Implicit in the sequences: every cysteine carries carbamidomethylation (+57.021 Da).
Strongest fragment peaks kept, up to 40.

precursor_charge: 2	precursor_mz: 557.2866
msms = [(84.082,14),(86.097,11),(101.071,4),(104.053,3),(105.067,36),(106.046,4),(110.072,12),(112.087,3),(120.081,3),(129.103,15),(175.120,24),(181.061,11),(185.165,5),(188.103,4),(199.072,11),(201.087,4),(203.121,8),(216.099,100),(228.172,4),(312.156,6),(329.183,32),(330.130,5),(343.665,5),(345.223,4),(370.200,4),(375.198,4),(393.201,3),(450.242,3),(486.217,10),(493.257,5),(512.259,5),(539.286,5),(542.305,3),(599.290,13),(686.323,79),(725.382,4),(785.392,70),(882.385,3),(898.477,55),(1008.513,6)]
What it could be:
#1 SQLVSSHAER (0.99)
PTMs: none; Protein: Methylmalonyl-CoA mutase (scpA1, A0ABY3YWQ3); Protein's organism: Streptomyces rimosus; Residues whose order the peaks leave open: S1-Q2, A8-E9
Interpreted peaks:
  86.10 L/I immonium
  101.07 Q immonium
  110.07 H immonium
  112.09 R-NH3 immonium
  175.12 y1+
  188.10 a2+
  199.07 b2-NH3+
  201.09 internal AE
  216.10 b2+
  312.16 b3-NH3+
  329.18 b3+
  343.67 y6++
  375.20 y3+
  393.20 y7++
  512.26 y4+
  599.29 y5+
  686.32 y6+
  785.39 y7+
  898.48 y8+

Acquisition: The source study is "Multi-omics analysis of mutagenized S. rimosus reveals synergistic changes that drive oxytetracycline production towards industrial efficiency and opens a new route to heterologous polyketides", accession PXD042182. Organism: Streptomyces rimosus subsp. rimosus. For digestion, trypsin was used. Measured on Q Exactive HF. Where isotope peaks gave a fragment's charge, it was converted to its singly charged m/z.